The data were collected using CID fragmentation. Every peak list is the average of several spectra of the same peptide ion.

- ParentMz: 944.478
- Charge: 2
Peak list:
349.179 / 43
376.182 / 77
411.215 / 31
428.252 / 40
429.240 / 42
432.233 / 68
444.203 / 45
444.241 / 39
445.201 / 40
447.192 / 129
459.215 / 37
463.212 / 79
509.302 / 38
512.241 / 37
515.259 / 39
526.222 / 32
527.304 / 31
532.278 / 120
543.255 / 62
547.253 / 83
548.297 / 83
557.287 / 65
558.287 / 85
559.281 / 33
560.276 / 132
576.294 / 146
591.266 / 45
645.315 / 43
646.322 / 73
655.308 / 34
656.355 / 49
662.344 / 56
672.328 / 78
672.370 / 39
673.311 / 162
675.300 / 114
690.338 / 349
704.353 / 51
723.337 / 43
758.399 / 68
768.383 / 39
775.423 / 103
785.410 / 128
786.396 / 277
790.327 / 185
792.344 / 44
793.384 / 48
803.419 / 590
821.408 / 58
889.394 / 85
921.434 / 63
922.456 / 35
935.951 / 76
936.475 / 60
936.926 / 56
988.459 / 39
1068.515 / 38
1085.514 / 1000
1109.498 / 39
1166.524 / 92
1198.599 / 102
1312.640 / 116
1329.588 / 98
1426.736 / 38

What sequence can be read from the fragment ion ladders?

Neutral mass 1886.941 Da (precursor m/z 944.478, 2+).

Series: y; read from: C-terminus; start: water plus a proton (19.018):
y ion 349.179: +330.161 = a gap that this step does not resolve
y ion 512.241: +163.062 = Y
y ion 675.300: +163.059 = Y
y ion 790.327: +115.027 = D
y ion 889.394: +99.067 = V
y ion 988.459: +99.065 = V
y ion 1085.514: +97.055 = P
y ion 1198.599: +113.085 = L/I
y ion 1312.640: +114.041 = N
Intact peptide (MH+) less the final y ion: 575.31 = a gap that this step does not resolve

b ladder (N-terminus first), start = proton (1.007):
b ion 376.182: +375.175 = a gap that this step does not resolve
b ion 463.212: +87.030 = S
b ion 576.294: +113.082 = L/I
b ion 690.338: +114.044 = N
b ion 803.419: +113.081 = L/I

These singly charged ions give only part of the sequence: (375.175 Da)SLNLPVVDYY(330.161 Da). L stands for leucine or isoleucine, which have the same mass.

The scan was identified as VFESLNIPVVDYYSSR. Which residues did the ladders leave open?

The gap of 375.175 is VFE, calculated 375.179.
The gap of 330.161 is SSR, calculated 330.165.
Its calculated mass is 1886.941 Da, and the precursor gives 1886.941.

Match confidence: almost certain
Labelled peaks: 349.18: y3, 376.18: b3, 411.22: int PVVD, 428.25: int SLNI, 444.20: int ESLN, 445.20: b4-18, 463.21: b4, 512.24: y4, 543.26: y9^2, 548.30: a5, 558.29: b5-18, 559.28: b5-18+i, 576.29: b5, 662.34: a6, 672.33: b6-18, 673.31: b6-17, 675.30: y5, 690.34: b6, 704.35: y12-18^2, 775.42: a7, 785.41: b7-18, 786.40: b7-17, 790.33: y6, 803.42: b7, 821.41: y14^2, 889.39: y7, 935.95: precursor-17^2, 988.46: y8, 1085.51: y9, 1198.60: y10, 1312.64: y11